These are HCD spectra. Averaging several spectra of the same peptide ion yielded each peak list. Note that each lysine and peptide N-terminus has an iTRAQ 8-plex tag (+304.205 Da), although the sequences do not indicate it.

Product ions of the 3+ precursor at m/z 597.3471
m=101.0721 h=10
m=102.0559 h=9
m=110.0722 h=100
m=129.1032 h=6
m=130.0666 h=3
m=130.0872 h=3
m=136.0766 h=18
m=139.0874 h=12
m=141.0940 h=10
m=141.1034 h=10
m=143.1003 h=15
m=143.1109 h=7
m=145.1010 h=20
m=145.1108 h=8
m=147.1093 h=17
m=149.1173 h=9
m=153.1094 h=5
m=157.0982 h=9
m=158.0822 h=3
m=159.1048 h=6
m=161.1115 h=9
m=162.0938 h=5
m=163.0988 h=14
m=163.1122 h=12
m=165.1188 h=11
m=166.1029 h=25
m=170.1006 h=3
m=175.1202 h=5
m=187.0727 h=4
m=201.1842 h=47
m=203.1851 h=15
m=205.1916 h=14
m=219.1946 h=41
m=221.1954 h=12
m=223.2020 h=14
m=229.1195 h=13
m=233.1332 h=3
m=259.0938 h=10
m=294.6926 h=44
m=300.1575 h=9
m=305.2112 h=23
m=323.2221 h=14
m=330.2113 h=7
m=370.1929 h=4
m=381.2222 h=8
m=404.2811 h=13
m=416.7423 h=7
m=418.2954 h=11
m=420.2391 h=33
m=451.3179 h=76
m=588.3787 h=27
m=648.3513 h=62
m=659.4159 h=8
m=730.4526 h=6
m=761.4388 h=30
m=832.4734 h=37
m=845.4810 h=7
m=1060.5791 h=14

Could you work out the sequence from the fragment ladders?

The 3+ precursor at m/z 597.3471 corresponds to a neutral mass of 1789.019 Da.

y-ion series, C-terminus onward, starting at 19.018 (water plus a proton):
y1 451.3179: +432.3001 = K(+304.21)
y2 588.3787: +137.0608 = H
y3 659.4159: +71.0372 = A
y4 730.4526: +71.0367 = A
y5 845.4810: +115.0284 = D
MH+ - last y ion: 944.55 = an unresolved gap

b ladder, read from the N-terminal end, beginning with a proton (1.007):
b1 420.2391: +419.2318 = D with the terminal +304.21
b3 648.3513: +228.1122 = a gap that could be D + L/I, or E + V, or M + P
b4 761.4388: +113.0875 = L/I
b5 832.4734: +71.0346 = A
b7 1060.5791: +228.1057 = a gap that could be D + L/I, or E + V, or M + P, or N + N

Given the precursor mass, the b ion at 832.4734 and the y ion at 845.4810 break bonds that are 113.08 apart: L/I

Sequence with mass gaps: D{228.1122}LALDAAHK. Any L could be I.

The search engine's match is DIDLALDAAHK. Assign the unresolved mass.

Gap 228.1122 -> ID (228.111)
Total: 1789.020 Da calculated, 1789.019 Da from the precursor.

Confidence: 99%
Labelled peaks:
- Imm-H, 110.0722
- y1, 451.3179
- b3, 648.3513
- y2 2+, 294.6926
- b5, 832.4734
- b1, 420.2391
- b4, 761.4388
- y2, 588.3787
- cleaved tag, 305.2112
- b7, 1060.5791
- int ID, 229.1195
- int DLA, 300.1575
- y3, 659.4159
- y5, 845.4810
- y3 2+, 330.2113
- y4, 730.4526
- int DA, 187.0727